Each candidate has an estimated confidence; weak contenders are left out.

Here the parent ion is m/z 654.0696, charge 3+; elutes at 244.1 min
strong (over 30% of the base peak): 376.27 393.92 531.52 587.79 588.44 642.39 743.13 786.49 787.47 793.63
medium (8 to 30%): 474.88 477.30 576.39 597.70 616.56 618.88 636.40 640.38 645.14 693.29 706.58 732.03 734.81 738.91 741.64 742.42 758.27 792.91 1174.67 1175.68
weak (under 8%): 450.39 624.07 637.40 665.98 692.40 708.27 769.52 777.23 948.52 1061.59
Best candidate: [TMT6plex]-FC[Carbamidomethyl]NLALLLPIVTK[TMT6plex] - very high, 99%
Modifications: a TMT 6/10/11-plex tag on the N-terminus, carbamidomethylation on C2 and a TMT 6/10/11-plex tag on K13
Precursor error: -6.5 ppm
Bond coverage: 7 of 12
Observed mass: 1959.187 Da
Residues whose order the peaks leave open: F1-L6
Peak identities:
- y1, 376.27
- y5++, 393.92
- y6++, 450.39
- b6++, 474.88
- y2, 477.30
- b7++, 531.52
- y3, 576.39
- b8++, 587.79
- b9++, 636.40
- b10++, 693.29
- b11++, 742.42
- y5-NH3, 769.52
- y5, 786.49
- y5 iso1, 787.47
- b12++ or y12++, 792.91
- b6, 948.52
- b7, 1061.59
- b8, 1174.67
- b8 iso1, 1175.68

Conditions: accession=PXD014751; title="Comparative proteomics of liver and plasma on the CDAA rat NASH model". Species of origin: Rattus norvegicus. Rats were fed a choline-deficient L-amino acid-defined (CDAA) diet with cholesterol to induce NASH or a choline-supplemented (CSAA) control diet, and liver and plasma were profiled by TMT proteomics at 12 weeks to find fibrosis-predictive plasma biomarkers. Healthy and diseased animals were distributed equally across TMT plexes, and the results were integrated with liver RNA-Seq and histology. Sample details: strain: Han Wistar (RjHan:WI); time: 12 weeks on diet; diet: CDAA and CSAA animals mixed in one TMT plex. Protease for the digest: trypsin. These are CID spectra acquired on Orbitrap Fusion Lumos. Fragment m/z values are accurate only to about 0.5.